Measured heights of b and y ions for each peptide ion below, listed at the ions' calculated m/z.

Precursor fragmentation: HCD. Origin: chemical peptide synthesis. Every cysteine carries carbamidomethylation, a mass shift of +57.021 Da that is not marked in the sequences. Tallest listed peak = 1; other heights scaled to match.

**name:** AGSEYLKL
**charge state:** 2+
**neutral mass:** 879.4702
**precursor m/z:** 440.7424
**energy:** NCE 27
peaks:
129.07:0.54 "b2+"; 132.10:0.33 "y1+"; 216.10:0.20 "b3+"; 260.20:1.00 "y2+"; 268.68:0.01 "y4++";
333.20:0.01 "y5++"; 345.14:0.07 "b4+"; 373.28:0.34 "y3+"; 375.20:0.04 "b7++"; 376.71:0.09 "y6++";
508.20:0.10 "b5+"; 536.34:0.84 "y4+"; 621.29:0.08 "b6+"; 665.39:0.35 "y5+"; 749.38:0.04 "b7+";
752.42:0.62 "y6+"; 809.44:0.92 "y7+"

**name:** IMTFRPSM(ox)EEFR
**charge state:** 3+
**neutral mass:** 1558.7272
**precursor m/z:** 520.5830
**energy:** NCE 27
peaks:
175.12:0.04 "y1+"; 245.13:0.09 "b2+"; 322.19:0.05 "y2+"; 346.18:0.01 "b3+"; 451.23:0.01 "y3+";
493.25:0.01 "b4+"; 534.25:0.02 "y8++"; 607.78:0.10 "y9++"; 658.31:1.00 "y10++"; 723.83:0.49 "y11++";
911.39:0.02 "y7+"

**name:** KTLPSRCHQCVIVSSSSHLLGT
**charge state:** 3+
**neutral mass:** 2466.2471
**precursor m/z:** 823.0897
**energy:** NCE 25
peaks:
120.07:0.25 "y1+"; 554.79:0.29 "b9++"; 634.80:0.35 "b10++"; 684.34:0.69 "b11++"; 740.88:1.00 "b12++";
790.41:0.29 "b13++"; 888.44:0.31 "y9+"; 964.48:0.48 "b17++"; 987.51:0.37 "y10+"; 1033.01:0.47 "b18++";
1063.02:0.41 "y19++"; 1119.56:0.29 "y20++"; 1170.08:0.29 "y21++"

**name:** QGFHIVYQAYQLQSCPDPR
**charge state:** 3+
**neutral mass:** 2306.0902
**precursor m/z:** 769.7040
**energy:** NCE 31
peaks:
175.12:0.05 "y1+"; 242.63:0.01 "y4++"; 272.17:1.00 "y2+"; 387.20:0.01 "y3+"; 423.22:0.02 "b7++";
470.21:0.02 "b4+"; 484.25:0.06 "y4+"; 487.25:0.09 "b8++"; 522.77:0.08 "b9++"; 583.30:0.05 "b5+";
604.30:0.03 "b10++"; 644.28:0.06 "y5+"; 668.33:0.02 "b11++"; 682.37:0.08 "b6+"; 731.31:0.16 "y6+";
845.43:0.07 "b7+"; 859.37:0.15 "y7+"; 972.46:0.13 "y8+"; 973.49:0.10 "b8+"; 1044.53:0.14 "b9+";
1100.52:0.05 "y9+"; 1207.59:0.04 "b10+"; 1263.58:0.01 "y10+"; 1335.65:0.02 "b11+"

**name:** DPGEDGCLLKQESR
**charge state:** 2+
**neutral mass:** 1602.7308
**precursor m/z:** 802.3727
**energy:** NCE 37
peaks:
175.12:0.31 "y1+"; 213.09:0.47 "b2+"; 262.15:0.73 "y2+"; 270.11:0.44 "b3+"; 391.19:0.26 "y3+";
399.15:0.60 "b4+"; 514.18:0.08 "b5+"; 517.28:0.03 "y8++"; 519.25:0.65 "y4+"; 545.79:0.20 "y9++";
571.20:0.04 "b6+"; 603.30:0.14 "y10++"; 647.35:1.00 "y5+"; 667.82:0.08 "y11++"; 696.33:0.18 "y12++";
731.23:0.10 "b7+"; 744.86:0.72 "y13++"; 760.43:0.82 "y6+"; 844.31:0.08 "b8+"; 873.52:0.51 "y7+";
957.40:0.03 "b9+"; 1033.55:0.26 "y8+"; 1090.57:0.96 "y9+"; 1205.59:0.65 "y10+"; 1334.64:0.17 "y11+";
1391.66:0.47 "y12+"

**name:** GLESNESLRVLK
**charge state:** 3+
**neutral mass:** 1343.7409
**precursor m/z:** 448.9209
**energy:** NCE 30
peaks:
147.11:0.45 "y1+"; 171.11:0.45 "b2+"; 260.20:0.11 "y2+"; 300.16:0.03 "b3+"; 358.24:0.05 "y6++";
422.77:0.05 "y7++"; 479.79:0.28 "y8++"; 515.37:0.05 "y4+"; 523.30:0.88 "y9++"; 587.82:1.00 "y10++";
628.45:0.04 "y5+"; 715.48:0.36 "y6+"; 844.53:0.17 "y7+"; 958.57:0.11 "y8+"; 1045.60:0.03 "y9+"

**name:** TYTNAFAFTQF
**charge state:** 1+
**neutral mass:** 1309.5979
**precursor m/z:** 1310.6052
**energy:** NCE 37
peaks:
166.09:0.21 "y1+"; 265.12:1.00 "b2+"; 294.14:0.14 "y2+"; 366.17:0.40 "b3+"; 551.25:0.76 "b5+";
698.31:0.14 "b6+"